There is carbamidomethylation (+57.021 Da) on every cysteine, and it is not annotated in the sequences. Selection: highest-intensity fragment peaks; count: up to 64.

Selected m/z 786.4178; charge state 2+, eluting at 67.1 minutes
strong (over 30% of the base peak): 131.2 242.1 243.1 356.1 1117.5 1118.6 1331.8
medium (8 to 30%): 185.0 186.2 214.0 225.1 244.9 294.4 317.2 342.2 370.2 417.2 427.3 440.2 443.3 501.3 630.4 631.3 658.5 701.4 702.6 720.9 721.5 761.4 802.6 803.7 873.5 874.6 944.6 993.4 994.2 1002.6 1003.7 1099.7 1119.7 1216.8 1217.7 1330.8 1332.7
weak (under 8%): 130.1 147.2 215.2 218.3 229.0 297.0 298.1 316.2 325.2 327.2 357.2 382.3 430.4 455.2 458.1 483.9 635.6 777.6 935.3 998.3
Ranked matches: {"IQNVDEATAEALGLK": 0.99}
Precursor error: +0.5 ppm
Explained intensity: 45%
Cleavages seen: 12 of 14
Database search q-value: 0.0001
Matched peaks:
130.1 y1-NH3+
147.2 y1+
214.0 a2+
225.1 b2-NH3+
242.1 b2+
317.2 y3+
356.1 b3+
357.2 b3+ M+1
427.3 a4+
430.4 y4+
455.2 b4+
501.3 y5+
630.4 y6+
701.4 y7+
777.6 parent-H2O++
802.6 y8+
803.7 y8+ M+1
873.5 y9+
1002.6 y10+
1117.5 y11+
1216.8 y12+
1330.8 y13+

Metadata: Species sampled: Methylorubrum extorquens PA1. Sample conditions: strain: PA1; material: bacterial cells. For digestion, trypsin was used. Mass spectrometer Orbitrap Fusion, fragmentation HCD. Fragments were measured at unit resolution, so match them within 0.5 m/z.